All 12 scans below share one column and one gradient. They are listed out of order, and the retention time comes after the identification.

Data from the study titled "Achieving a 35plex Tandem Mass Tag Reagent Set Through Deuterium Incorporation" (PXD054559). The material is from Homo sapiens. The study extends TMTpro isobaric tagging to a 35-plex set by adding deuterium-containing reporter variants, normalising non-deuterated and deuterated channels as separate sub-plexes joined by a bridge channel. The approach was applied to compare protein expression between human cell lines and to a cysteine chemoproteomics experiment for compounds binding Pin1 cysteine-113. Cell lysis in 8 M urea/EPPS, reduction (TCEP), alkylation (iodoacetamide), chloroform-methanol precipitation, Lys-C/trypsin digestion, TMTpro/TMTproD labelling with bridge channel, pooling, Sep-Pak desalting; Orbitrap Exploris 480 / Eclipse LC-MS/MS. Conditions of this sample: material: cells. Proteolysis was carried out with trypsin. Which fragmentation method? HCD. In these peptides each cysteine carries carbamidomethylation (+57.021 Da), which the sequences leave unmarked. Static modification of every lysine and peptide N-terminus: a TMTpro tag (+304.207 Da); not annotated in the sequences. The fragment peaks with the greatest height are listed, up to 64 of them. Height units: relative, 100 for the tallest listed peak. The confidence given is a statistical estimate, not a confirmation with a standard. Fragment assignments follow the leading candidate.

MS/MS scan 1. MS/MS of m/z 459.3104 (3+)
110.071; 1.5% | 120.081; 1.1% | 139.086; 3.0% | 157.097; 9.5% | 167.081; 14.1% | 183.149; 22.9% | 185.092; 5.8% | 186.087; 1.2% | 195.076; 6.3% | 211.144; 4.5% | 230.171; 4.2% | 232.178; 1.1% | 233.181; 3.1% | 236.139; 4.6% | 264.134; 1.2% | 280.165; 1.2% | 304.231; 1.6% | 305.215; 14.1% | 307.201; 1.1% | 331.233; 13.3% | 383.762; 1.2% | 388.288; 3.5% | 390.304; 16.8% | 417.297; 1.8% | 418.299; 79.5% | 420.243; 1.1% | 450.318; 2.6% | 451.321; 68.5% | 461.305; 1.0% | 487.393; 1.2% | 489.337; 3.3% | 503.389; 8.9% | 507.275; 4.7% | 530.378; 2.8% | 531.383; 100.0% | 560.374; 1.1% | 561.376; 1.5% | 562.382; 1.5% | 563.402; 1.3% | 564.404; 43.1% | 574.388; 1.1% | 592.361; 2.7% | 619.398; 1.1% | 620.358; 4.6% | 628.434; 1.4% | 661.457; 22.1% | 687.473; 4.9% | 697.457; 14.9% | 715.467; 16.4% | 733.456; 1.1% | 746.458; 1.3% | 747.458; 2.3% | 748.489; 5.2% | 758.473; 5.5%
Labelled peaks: 451.321 y1 | 564.404 y2 | 661.457 y3 | 331.233 y3(2+) | 748.489 y4 | 418.299 b1 | 531.383 b2 | 628.434 b3 | 715.467 b4 | 697.457 b4-H2O | 390.304 a1 | 503.389 a2 | 687.473 a4 | 157.097 int. PS-CO | 167.081 int. PS-H2O | 183.149 int. LP-CO | 185.092 int. PS | 211.144 int. LP | 305.215 tag ion
Best hit: LLPSPLK [near certain, 99%]
Elution time: 68.4 minutes

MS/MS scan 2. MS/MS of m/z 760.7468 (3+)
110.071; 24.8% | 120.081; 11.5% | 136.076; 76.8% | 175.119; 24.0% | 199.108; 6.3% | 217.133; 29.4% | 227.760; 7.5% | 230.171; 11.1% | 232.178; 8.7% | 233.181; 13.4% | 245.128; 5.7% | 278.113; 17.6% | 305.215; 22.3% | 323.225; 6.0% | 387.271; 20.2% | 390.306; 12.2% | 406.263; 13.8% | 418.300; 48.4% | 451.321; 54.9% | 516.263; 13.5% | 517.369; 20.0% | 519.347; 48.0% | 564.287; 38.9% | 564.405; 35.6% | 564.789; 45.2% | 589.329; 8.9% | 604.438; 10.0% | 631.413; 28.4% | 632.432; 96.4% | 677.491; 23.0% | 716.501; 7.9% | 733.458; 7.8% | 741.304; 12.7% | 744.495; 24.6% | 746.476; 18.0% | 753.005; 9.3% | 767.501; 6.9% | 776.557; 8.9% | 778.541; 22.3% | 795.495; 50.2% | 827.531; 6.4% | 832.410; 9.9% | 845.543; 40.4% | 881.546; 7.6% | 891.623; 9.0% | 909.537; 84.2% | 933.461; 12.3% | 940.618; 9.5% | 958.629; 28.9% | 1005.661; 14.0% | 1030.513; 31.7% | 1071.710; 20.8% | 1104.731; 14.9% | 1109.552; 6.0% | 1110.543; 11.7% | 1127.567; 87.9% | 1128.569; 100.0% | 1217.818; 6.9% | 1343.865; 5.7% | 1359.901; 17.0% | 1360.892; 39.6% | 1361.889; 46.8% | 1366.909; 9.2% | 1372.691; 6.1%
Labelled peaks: 175.119 y1 | 387.271 y3 | 589.329 y5 | 832.410 y7 | 933.461 y8 | 1030.513 y9 | 1127.567 y10 | 564.287 y10(2+) | 406.263 b1 | 519.347 b2 | 632.432 b3 | 795.495 b4 | 909.537 b5 | 1109.552 y10-H2O | 1110.543 y10-NH3 | 604.438 a3 | 767.501 a4 | 881.546 a5 | 199.108 int. PT | 217.133 int. PF-CO | 245.128 int. PF | 278.113 int. YN | 120.081 imm(F) | 136.076 imm(Y) | 305.215 tag ion | 564.789 y10(2+) isotope | 1128.569 y10 isotope
Best hit: TLLYNPFPPTNESDVIR [near certain, 99%]
Elution time: 83.9 minutes

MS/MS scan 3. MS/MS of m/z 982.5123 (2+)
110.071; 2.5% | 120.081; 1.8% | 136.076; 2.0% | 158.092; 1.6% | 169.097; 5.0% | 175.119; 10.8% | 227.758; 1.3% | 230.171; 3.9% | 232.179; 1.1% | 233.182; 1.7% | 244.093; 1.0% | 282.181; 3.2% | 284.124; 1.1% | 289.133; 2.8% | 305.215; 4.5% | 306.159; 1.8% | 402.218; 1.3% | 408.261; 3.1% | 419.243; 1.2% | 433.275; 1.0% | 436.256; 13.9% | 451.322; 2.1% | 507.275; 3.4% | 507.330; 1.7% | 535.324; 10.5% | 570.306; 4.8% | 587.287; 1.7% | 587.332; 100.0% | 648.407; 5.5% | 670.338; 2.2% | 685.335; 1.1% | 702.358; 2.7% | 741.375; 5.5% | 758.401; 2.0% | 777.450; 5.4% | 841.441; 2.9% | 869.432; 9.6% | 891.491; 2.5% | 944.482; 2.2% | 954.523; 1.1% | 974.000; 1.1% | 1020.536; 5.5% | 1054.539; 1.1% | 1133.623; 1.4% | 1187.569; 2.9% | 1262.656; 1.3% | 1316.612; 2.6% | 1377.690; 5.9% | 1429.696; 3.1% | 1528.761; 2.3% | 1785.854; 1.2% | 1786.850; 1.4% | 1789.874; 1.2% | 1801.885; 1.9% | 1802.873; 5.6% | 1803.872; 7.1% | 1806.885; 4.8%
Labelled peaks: 175.119 y1 | 306.159 y2 | 419.243 y3 | 587.332 y5 | 702.358 y6 | 944.482 y8 | 1187.569 y10 | 1316.612 y11 | 1429.696 y12 | 1528.761 y13 | 436.256 b1 | 535.324 b2 | 648.407 b3 | 777.450 b4 | 891.491 b5 | 1020.536 b6 | 1133.623 b7 | 1262.656 b8 | 1377.690 b9 | 158.092 y1-NH3 | 289.133 y2-NH3 | 402.218 y3-NH3 | 570.306 y5-NH3 | 685.335 y6-NH3 | 408.261 a1 | 507.330 a2 | 974.000 precursor-NH3(2+) | 169.097 int. PA | 244.093 int. EN | 282.181 int. PAI | 284.124 int. DPA | 305.215 tag ion
Best hit: MVIENELEDPAIMR [near certain, 99%]
Elution time: 75.6 minutes

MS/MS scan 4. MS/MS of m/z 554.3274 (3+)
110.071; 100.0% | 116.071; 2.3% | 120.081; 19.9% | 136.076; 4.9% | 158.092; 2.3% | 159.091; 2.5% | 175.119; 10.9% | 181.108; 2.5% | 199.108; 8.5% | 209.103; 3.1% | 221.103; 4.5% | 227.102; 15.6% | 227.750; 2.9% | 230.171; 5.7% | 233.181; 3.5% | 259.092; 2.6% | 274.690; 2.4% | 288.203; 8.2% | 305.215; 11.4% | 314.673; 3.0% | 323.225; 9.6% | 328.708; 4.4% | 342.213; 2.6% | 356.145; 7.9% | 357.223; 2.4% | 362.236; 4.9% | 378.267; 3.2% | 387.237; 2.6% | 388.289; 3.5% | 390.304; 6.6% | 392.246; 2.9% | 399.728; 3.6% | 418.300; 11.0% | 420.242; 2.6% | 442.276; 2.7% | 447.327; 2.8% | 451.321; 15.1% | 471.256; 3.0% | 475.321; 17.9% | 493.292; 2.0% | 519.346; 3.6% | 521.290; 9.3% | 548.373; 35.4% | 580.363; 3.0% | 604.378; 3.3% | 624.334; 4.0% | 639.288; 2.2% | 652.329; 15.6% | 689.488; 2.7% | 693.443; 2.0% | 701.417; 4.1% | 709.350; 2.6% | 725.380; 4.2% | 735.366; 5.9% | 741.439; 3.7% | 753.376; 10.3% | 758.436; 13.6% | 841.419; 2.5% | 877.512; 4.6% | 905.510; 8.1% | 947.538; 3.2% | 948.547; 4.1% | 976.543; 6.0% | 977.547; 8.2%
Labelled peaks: 451.321 y1 | 548.373 y2 | 274.690 y2(2+) | 362.236 b1 | 475.321 b2 | 701.417 b4 | 758.436 b5 | 905.510 b6 | 976.543 b7 | 447.327 a2 | 877.512 a6 | 948.547 a7 | 181.108 int. AH-CO | 199.108 int. PE-CO | 209.103 int. AH | 227.102 int. PE | 639.288 int. PEGFAH | 110.071 imm(H) | 120.081 imm(F) | 305.215 tag ion
Best hit: GLPEGFAHPK [near certain, 99%]
Elution time: 38.4 minutes

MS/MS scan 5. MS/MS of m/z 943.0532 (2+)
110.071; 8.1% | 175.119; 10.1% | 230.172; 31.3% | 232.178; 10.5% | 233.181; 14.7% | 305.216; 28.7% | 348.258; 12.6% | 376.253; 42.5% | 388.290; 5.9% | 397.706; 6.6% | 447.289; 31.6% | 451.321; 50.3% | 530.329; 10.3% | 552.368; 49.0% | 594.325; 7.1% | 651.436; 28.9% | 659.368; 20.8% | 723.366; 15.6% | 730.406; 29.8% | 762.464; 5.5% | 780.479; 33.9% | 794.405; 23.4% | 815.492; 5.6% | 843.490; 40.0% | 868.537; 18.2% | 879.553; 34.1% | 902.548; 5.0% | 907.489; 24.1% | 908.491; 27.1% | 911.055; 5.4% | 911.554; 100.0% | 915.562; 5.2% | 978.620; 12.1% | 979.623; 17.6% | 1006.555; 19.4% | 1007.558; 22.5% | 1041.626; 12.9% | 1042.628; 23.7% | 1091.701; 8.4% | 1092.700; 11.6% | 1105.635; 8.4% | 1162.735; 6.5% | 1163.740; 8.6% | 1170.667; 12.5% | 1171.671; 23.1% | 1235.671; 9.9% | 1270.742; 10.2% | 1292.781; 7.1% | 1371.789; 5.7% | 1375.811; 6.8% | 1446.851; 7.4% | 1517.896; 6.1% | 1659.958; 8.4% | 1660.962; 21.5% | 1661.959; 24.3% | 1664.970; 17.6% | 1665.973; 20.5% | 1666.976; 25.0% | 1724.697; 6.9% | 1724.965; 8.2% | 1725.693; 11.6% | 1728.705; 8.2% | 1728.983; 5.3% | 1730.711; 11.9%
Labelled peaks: 451.321 y1 | 552.368 y2 | 651.436 y3 | 780.479 y4 | 879.553 y5 | 978.620 y6 | 1091.701 y7 | 1162.735 y8 | 376.253 b1 | 447.289 b2 | 594.325 b3 | 723.366 b4 | 794.405 b5 | 907.489 b6 | 1006.555 b7 | 1105.635 b8 | 762.464 y4-H2O | 530.329 b3-CH4SO | 659.368 b4-CH4SO | 730.406 b5-CH4SO | 843.490 b6-CH4SO | 1041.626 b8-CH4SO | 1170.667 b9-CH4SO | 348.258 a1 | 911.055 precursor-CH4SO(2+) | 305.216 tag ion | 908.491 b6 isotope | 1007.558 b7 isotope | 1163.740 y8 isotope
Best hit: AAM[+15.9949]EALVVEVTK [near certain, 99%]
Elution time: 61.1 minutes

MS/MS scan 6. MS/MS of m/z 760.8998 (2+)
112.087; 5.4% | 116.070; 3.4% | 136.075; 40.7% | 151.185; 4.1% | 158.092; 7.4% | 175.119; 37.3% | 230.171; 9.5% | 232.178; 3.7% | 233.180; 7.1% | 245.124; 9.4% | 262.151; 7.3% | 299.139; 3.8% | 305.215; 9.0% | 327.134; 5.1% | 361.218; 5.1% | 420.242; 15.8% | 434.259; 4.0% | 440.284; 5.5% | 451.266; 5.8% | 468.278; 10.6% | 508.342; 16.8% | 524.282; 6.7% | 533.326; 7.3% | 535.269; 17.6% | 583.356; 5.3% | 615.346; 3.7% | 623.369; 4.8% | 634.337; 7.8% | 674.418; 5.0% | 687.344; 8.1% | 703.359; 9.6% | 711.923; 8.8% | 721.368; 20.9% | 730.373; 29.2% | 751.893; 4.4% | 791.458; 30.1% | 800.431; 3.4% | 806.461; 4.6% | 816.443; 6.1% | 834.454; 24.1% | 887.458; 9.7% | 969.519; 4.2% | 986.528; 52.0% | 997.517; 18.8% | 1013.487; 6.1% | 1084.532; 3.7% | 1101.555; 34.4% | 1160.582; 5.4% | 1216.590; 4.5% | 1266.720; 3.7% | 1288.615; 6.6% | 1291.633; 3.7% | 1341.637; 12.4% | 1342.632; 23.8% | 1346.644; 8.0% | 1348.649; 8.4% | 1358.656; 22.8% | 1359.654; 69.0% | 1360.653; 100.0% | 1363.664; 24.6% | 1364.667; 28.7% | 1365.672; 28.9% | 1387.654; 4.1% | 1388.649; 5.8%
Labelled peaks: 175.119 y1 | 262.151 y2 | 361.218 y3 | 524.282 y4 | 687.344 y5 | 800.431 y6 | 887.458 y7 | 986.528 y8 | 1101.555 y9 | 420.242 b1 | 535.269 b2 | 634.337 b3 | 721.368 b4 | 834.454 b5 | 997.517 b6 | 1160.582 b7 | 158.092 y1-NH3 | 245.124 y2-NH3 | 1084.532 y9-NH3 | 703.359 b4-H2O | 816.443 b5-H2O | 806.461 a5 | 969.519 a6 | 751.893 precursor-H2O(2+) | 112.087 imm(R-NH3) | 136.075 imm(Y) | 305.215 tag ion
Best hit: DDVSIYYVSR [near certain, 99%]
Elution time: 41.8 minutes

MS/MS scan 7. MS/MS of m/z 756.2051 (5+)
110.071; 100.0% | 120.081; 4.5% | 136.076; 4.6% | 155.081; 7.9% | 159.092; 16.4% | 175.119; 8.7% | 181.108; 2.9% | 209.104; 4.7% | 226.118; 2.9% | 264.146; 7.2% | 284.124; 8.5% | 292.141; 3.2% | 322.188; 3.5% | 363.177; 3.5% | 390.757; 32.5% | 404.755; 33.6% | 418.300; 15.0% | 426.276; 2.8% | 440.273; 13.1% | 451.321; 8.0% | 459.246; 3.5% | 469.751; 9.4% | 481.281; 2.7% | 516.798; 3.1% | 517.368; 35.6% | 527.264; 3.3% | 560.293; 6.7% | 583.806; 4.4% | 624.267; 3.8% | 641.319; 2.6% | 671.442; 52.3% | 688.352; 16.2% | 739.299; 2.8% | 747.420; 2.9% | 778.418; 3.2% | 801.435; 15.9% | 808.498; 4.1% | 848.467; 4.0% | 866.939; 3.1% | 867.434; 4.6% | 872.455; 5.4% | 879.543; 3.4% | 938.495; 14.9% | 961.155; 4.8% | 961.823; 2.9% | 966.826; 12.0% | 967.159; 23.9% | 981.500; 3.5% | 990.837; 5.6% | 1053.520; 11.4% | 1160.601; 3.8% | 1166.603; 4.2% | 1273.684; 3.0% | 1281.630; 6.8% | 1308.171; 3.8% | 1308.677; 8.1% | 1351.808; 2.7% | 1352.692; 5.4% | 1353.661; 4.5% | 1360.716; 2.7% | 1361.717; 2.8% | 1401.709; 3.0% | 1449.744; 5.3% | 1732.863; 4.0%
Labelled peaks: 175.119 y1 | 322.188 y2 | 459.246 y3 | 560.293 y4 | 688.352 y5 | 801.435 y6 | 938.495 y7 | 469.751 y7(2+) | 1053.520 y8 | 527.264 y8(2+) | 1166.603 y9 | 583.806 y9(2+) | 1281.630 y10 | 641.319 y10(2+) | 1308.171 y22(2+) | 872.455 y22(3+) | 1449.744 y25(2+) | 966.826 y25(3+) | 418.300 b1 | 517.368 b2 | 671.442 b4 | 808.498 b5 | 404.755 b5(2+) | 879.543 b6 | 440.273 b6(2+) | 155.081 int. PG | 181.108 int. HA-CO | 209.104 int. HA | 226.118 int. PQ | 284.124 int. PGE | 292.141 int. PGH | 363.177 int. PGHA | 110.071 imm(H) | 120.081 imm(F) | 159.092 imm(W) | 967.159 y25(3+) isotope | 1308.677 y22(2+) isotope
Best hit: LVPGHAPGEPQLRPVGELSWADIDHLQTHFR [near certain, 99%]
Elution time: 80.1 minutes

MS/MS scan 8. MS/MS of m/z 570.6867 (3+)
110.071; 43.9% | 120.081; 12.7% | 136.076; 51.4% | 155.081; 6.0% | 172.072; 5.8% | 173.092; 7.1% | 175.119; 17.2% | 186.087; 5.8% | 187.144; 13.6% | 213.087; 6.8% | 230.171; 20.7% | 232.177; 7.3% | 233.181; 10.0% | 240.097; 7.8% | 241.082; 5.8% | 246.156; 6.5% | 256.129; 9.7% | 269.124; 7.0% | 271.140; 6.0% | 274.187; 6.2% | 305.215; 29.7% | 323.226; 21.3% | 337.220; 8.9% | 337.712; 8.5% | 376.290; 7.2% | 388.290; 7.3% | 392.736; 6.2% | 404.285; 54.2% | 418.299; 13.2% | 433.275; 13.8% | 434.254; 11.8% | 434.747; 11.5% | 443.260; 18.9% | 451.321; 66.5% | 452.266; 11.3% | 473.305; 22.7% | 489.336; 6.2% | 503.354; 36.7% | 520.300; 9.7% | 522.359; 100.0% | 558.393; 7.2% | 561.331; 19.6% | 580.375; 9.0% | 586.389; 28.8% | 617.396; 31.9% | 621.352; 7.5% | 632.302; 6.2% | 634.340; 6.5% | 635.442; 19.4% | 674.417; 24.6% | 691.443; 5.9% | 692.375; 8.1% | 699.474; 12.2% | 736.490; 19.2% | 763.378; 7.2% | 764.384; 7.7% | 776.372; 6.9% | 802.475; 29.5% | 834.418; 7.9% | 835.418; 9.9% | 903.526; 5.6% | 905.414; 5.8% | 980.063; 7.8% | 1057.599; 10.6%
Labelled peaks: 451.321 y1 | 522.359 y2 | 635.442 y3 | 736.490 y4 | 404.285 b1 | 503.354 b2 | 617.396 b3 | 674.417 b4 | 802.475 b5 | 903.526 b6 | 1057.599 b8-H2O | 376.290 a1 | 271.140 int. VNG | 305.215 tag ion
Best hit: VVNGQTATIAK [near certain, 99%]
Elution time: 35.3 minutes

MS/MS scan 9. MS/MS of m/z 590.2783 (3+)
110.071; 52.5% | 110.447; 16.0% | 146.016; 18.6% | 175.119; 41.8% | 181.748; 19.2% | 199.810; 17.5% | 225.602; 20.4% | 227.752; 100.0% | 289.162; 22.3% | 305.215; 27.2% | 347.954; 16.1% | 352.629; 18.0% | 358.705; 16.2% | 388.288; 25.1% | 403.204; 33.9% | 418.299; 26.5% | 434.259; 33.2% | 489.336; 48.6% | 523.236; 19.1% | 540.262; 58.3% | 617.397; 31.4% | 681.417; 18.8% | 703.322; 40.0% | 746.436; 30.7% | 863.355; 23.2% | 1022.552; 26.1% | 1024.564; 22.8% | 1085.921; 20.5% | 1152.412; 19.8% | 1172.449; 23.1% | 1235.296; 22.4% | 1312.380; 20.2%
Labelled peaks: 175.119 y1 | 289.162 y2 | 403.204 y3 | 540.262 y4 | 703.322 y5 | 863.355 y6 | 1152.412 y8 | 418.299 b1 | 489.336 b2 | 617.397 b3 | 746.436 b4 | 523.236 y4-NH3 | 110.071 imm(H) | 305.215 tag ion
Best hit: LAQECCYHNNR [near certain, 99%]
Elution time: 12.9 minutes

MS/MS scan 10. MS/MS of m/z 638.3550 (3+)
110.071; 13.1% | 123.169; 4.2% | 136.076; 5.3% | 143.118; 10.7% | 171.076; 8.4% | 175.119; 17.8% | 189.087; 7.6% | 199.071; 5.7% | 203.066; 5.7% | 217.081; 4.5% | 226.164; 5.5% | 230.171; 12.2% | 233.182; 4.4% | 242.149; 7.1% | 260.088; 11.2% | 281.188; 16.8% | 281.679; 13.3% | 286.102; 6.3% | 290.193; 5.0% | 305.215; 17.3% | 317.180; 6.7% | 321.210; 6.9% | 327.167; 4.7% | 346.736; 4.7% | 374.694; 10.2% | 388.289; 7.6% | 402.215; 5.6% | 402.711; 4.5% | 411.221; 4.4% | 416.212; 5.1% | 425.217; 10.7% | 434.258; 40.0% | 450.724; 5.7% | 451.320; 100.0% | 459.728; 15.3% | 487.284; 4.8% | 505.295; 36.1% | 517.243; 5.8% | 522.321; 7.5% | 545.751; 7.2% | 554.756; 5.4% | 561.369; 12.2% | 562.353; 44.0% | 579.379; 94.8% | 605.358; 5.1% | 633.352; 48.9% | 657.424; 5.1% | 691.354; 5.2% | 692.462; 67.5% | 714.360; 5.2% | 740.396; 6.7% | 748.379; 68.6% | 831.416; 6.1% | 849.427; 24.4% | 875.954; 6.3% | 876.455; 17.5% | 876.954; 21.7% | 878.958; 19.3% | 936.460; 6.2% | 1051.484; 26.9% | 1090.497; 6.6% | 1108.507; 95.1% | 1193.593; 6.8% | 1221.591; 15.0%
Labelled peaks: 451.320 y1 | 226.164 y1(2+) | 579.379 y2 | 290.193 y2(2+) | 692.462 y3 | 346.736 y3(2+) | 740.396 y11(2+) | 434.258 b1 | 505.295 b2 | 633.352 b3 | 748.379 b4 | 849.427 b5 | 936.460 b6 | 1051.484 b7 | 1108.507 b8 | 1221.591 b9 | 561.369 y2-H2O | 562.353 y2-NH3 | 281.679 y2-NH3(2+) | 487.284 b2-H2O | 831.416 b5-H2O | 1090.497 b8-H2O | 605.358 a3 | 1193.593 a9 | 171.076 int. TS-H2O | 189.087 int. TS | 199.071 int. DT-H2O | 203.066 int. SD | 217.081 int. DT | 242.149 int. IQ | 260.088 int. SDG | 305.215 tag ion
Best hit: EAQDTSDGIIQK [near certain, 99%]
Elution time: 32.7 minutes

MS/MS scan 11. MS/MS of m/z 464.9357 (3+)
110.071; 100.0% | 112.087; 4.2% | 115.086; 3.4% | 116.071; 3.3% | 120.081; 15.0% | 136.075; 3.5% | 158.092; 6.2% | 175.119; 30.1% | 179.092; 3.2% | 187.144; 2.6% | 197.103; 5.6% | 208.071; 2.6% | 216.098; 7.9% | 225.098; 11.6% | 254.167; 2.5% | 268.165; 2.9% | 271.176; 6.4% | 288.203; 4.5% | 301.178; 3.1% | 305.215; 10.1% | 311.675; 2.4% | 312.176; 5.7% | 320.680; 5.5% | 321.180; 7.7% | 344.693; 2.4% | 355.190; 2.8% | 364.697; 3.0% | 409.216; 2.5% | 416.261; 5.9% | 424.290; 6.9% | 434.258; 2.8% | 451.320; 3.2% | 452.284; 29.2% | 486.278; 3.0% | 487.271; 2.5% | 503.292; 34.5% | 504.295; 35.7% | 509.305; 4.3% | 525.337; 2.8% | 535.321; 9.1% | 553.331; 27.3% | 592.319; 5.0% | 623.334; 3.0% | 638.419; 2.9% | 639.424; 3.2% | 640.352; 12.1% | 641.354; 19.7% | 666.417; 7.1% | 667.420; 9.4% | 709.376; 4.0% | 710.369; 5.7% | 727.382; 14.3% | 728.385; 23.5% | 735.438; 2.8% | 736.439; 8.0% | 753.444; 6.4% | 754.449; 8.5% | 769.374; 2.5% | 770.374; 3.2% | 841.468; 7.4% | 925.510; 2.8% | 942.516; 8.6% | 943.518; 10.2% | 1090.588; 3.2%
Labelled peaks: 175.119 y1 | 288.203 y2 | 416.261 y3 | 503.292 y4 | 640.352 y5 | 320.680 y5(2+) | 727.382 y6 | 452.284 b1 | 553.331 b2 | 666.417 b3 | 753.444 b4 | 158.092 y1-NH3 | 271.176 y2-NH3 | 311.675 y5-H2O(2+) | 709.376 y6-H2O | 355.190 y6-H2O(2+) | 535.321 b2-H2O | 735.438 b4-H2O | 424.290 a1 | 525.337 a2 | 638.419 a3 | 197.103 int. SH-CO | 216.098 int. SQ | 225.098 int. SH | 110.071 imm(H) | 112.087 imm(R-NH3) | 120.081 imm(F) | 305.215 tag ion
Best hit: FTLSHSQLR [near certain, 99%]
Elution time: 30.0 minutes

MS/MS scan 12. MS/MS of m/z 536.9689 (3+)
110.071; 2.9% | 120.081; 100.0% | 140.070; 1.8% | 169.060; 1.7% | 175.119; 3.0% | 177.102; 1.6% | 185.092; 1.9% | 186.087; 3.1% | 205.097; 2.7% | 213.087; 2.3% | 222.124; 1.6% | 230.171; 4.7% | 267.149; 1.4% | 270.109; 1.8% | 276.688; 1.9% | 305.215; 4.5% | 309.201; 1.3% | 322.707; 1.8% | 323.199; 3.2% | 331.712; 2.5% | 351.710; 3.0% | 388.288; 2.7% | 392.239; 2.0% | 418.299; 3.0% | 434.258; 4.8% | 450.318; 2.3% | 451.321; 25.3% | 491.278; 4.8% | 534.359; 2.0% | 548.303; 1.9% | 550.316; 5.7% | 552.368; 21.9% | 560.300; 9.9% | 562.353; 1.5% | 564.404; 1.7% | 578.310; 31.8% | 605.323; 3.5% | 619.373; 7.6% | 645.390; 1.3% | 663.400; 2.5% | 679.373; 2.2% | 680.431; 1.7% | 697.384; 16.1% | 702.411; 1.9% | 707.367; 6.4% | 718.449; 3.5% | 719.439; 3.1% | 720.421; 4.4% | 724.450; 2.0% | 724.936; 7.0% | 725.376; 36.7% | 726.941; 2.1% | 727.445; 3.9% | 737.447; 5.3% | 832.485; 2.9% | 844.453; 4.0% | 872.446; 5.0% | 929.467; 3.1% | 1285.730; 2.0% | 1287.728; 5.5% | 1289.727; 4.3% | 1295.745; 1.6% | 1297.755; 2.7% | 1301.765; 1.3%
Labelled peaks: 451.321 y1 | 552.368 y2 | 276.688 y2(2+) | 680.431 y3 | 737.447 y4 | 434.258 b1 | 491.278 b2 | 578.310 b3 | 725.376 b4 | 872.446 b5 | 929.467 b6 | 534.359 y2-H2O | 663.400 y3-NH3 | 331.712 y3-H2O(2+) | 719.439 y4-H2O | 720.421 y4-NH3 | 560.300 b3-H2O | 707.367 b4-H2O | 550.316 a3 | 697.384 a4 | 844.453 a5 | 177.102 int. FG-CO | 186.087 int. GQ | 205.097 int. FG | 120.081 imm(F) | 305.215 tag ion
Best hit: EGSFFGQTK [near certain, 99%]
Elution time: 44.3 minutes